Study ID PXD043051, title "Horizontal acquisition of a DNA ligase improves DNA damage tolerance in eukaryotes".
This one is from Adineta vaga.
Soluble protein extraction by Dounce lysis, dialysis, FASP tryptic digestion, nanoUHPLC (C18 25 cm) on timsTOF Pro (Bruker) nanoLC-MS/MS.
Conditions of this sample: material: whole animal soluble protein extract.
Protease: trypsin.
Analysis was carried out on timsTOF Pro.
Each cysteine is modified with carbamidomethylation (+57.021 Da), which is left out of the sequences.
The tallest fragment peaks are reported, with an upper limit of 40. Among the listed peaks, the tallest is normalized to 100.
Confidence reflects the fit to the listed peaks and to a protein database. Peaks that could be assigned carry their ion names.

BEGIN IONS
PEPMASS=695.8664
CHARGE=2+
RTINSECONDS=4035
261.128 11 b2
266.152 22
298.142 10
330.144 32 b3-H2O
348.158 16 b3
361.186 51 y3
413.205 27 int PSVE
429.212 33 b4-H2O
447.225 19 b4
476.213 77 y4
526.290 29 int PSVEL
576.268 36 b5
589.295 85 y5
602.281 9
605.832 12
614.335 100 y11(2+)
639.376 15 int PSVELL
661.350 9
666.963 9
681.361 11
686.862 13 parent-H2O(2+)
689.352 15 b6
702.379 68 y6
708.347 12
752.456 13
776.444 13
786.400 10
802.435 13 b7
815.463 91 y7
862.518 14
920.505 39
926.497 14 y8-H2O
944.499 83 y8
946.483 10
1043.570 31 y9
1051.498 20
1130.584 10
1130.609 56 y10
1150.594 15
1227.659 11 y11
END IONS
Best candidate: YPSVELLIN[Deamidated]GER, medium, 70% or YPSVELIIN[Deamidated]GER, very low, 30%
Leucine and isoleucine cannot be told apart here.